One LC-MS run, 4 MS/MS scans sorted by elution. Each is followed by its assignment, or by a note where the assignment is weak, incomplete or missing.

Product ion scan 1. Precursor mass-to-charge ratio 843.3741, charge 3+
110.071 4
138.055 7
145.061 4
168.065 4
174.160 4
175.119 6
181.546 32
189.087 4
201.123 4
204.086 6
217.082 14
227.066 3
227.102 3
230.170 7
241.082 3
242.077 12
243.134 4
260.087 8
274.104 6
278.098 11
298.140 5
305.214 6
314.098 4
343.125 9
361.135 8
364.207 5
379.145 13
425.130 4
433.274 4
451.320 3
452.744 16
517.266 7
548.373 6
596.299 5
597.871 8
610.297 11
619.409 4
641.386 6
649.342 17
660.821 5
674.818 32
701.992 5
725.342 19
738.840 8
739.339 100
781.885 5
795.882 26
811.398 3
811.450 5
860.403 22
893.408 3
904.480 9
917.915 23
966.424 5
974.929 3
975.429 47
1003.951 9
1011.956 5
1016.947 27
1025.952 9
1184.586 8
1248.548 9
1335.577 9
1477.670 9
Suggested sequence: (tmtpro)-RSGPSDEGEEEIEDDTVTN(deam)GS [0.90]
Protein match: U2 small nuclear ribonucleoprotein A' (Snrpa1, P57784) | Protein's organism: Mus musculus | Order not fixed by the main ion series: R1-D6, G8-E9, N19-S21
Assigned peaks: b11^2 739.339, b15^2 975.429, b10^2 674.818, b16-18^2 1016.947, b12^2 795.882, b14^2 917.915, b13^2 860.403, b6^2 452.744, int(DT) 217.082, y4 379.145, y3 278.098, b9^2 610.297, b16^2 1025.952, b6 904.480, b11 1477.670, y3-18 260.087, y4-18 361.135, b7^2 517.266, whole tag 305.214, int(TN(deam)G) 274.104, b15-18^2 966.424, int(TV) 201.123, y2-18 145.061, int(DT-28) 189.087, int(EI) 243.134

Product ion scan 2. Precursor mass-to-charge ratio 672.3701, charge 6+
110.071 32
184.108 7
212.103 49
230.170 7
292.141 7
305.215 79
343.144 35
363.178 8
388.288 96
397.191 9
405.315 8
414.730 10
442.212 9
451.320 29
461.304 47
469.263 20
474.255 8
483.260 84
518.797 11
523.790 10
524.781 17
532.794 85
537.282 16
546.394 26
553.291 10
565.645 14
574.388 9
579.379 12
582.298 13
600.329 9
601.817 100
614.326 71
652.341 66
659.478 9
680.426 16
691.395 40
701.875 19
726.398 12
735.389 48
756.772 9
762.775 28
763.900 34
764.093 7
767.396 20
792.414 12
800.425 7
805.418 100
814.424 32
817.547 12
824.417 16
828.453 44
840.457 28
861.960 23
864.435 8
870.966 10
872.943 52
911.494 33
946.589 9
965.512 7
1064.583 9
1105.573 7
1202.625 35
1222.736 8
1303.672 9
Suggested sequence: (tmtpro)-ALSDHHVYLEGTLLK(tmtpro)PN(deam)M(ox)VTPGHAC(cam)PIK(tmtpro) as its M+1 isotope [0.80] or (tmtpro)-ALSDHHVYLEGTLLK(tmtpro)PNM(ox)VTPGHAC(cam)PIK(tmtpro) as its M+2 isotope [0.10] or anything else [0.10]
Protein match: Fructose-bisphosphate aldolase C (Aldoc, P05063) | Protein's organism: Mus musculus
Assigned peaks, assuming the first: b12-18^2 805.418, b7^2 532.794, b6^2 483.260, whole tag 305.215, b8^2 614.326, b10^2 735.389, b5 828.453, b4 691.395, b11^2 763.900, imm(H) 110.071, b12^2 814.424, y1 451.320, b15^3 762.775, y2-18 546.394, b13-18^2 861.960, b13^2 870.966, b5^2 414.730, b7-18^2 523.790, int(LLK(tmtpro)) 659.478, int(AC(cam)PI) 442.212, b7 1064.583, b6-18^2 474.255, int(PGHA) 363.178, int(PGH) 292.141, b6 965.512

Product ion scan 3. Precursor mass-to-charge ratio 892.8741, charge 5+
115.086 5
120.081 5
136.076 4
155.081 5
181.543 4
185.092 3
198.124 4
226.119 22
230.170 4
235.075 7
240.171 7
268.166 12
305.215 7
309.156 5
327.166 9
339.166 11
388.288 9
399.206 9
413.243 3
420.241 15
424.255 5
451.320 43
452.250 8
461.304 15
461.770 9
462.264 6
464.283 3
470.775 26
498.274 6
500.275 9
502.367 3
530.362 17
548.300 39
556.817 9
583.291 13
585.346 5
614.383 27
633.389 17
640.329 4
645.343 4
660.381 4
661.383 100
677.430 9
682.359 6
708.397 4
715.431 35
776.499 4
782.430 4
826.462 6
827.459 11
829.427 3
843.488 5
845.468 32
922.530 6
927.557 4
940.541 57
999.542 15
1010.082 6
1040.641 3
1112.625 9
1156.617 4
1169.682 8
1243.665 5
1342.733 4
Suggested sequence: (tmtpro)-DQIPSPGLMVFPK(tmtpro)PQTALEYTFSM(ox)SEPQTYK(tmtpro) as its M+1 isotope [0.98]
Protein match: Sodium/potassium-transporting ATPase subunit beta-3 (Atp1b3, P97370) | Protein's organism: Mus musculus | Order not fixed by the main ion series: P4-S5, P6-G7, F11-K13, P14-M24, S25-E26
Assigned peaks: b3 661.383, y5 940.541, y1 451.320, b2 548.300, y3 715.431, b5 845.468, y2 614.383, y5^2 470.775, int(PQ) 226.119, int(PK(tmtpro)) 530.362, a3 633.389, b7 999.542, b1 420.241, int(PSPGLM) 583.291, int(PGL) 268.166, b5-18 827.459, int(PSPG) 339.166, int(FPK(tmtpro)) 677.430, int(PQT) 327.166, b8 1112.625, int(PGLM) 399.206, y5-18^2 461.770, int(PSPGL) 452.250, whole tag 305.215, int(SM(ox)) 235.075, y5-17^2 462.264, y5-18 922.530, b13^2 1010.082, int(PGLMV) 498.274, y4-17 826.462, int(PG) 155.081, int(PQT-18) 309.156, imm(F) 120.081, b9 1243.665, y4 843.488, int(PQ-28) 198.124, int(PK(tmtpro)PQTA) 927.557, int(VFPK(tmtpro)) 776.499, imm(Y) 136.076, int(PGLMVF) 645.343, b10 1342.733, y7 1156.617, int(PQTALE) 640.329, y4-18^2 413.243, int(PS) 185.092, int(PK(tmtpro)-28) 502.367

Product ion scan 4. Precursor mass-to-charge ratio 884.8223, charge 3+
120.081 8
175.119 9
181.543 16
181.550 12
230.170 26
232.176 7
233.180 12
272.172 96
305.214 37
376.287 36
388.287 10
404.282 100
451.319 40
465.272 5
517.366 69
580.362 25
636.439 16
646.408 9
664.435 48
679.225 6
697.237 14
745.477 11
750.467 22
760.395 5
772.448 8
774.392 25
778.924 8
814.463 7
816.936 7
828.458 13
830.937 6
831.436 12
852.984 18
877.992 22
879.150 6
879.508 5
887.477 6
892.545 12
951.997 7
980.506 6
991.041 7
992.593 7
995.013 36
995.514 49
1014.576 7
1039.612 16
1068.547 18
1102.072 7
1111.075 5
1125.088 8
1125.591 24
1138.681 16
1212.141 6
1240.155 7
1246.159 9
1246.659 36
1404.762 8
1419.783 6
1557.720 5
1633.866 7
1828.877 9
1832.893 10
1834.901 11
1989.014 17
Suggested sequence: (tmtpro)-VLFPGNSTQYNILEGLEK(tmtpro) plus a sodium ion in place of a proton (+21.982 Da), site not determined [0.90]
Protein match: Microtubule-associated protein 1B (Map1b, P14873) | Protein's organism: Mus musculus
Assigned peaks: b1 404.282, b2 517.366, y15^2 M+1 995.514, b3 664.435, y1 451.319, whole tag 305.214, y15^2 995.013, a1 376.287, y2 580.362, y4 750.467, y16^2 1068.547, y15 1989.014, a3 636.439, y17^2 1125.088, y9 1404.762, imm(F) 120.081, y11 1633.866, y6 1014.576, p-17^3 879.150

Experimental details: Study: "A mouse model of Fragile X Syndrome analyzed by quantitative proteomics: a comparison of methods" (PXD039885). The sample is from Mus musculus. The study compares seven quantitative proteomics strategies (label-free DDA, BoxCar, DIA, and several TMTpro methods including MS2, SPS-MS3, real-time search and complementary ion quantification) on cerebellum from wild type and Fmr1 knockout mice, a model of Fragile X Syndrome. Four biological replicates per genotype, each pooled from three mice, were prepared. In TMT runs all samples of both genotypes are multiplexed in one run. Experimental condition: material: cerebellum; tmt mix: wild type and Fmr1 knockout. Enzymatic digestion was performed using trypsin. Note that the data were acquired on Orbitrap Eclipse with HCD fragmentation.